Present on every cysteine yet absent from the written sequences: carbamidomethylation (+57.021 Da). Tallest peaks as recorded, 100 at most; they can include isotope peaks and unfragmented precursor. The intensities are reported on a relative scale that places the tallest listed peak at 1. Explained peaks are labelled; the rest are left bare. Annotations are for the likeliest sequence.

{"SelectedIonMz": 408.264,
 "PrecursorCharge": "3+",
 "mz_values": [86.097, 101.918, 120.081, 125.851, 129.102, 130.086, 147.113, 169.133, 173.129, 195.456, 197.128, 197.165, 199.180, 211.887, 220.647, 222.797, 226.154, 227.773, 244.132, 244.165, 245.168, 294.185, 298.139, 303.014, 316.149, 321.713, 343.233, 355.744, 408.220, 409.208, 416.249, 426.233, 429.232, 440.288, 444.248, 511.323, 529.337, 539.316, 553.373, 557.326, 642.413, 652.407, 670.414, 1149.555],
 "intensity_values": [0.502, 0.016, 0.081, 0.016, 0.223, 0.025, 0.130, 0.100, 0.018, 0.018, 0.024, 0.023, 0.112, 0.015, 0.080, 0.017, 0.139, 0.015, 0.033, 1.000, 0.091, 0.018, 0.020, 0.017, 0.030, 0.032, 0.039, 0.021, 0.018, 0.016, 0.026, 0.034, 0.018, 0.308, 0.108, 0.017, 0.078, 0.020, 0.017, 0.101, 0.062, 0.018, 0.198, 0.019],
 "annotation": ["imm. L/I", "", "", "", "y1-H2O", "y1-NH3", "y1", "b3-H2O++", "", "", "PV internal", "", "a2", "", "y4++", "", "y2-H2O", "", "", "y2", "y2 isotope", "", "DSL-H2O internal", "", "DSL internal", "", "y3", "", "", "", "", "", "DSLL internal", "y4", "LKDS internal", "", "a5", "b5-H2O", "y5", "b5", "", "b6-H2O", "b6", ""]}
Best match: ILKDSLLPVPK
Posterior probability: 99%
Modified residues: none
Molecular formula: C58H103N13O15
Calculated mass: 1221.7697 Da
Explained intensity: 86%
Residues whose order the peaks leave open: I1-S5

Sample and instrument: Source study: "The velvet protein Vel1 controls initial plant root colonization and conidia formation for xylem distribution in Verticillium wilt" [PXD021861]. The biological source of the sample is Verticillium dahliae JR2. Cleavage enzyme: trypsin. The mass spectrometer used for acquisition was Q Exactive HF. Charge deconvolution was applied to those fragments whose charge was readable.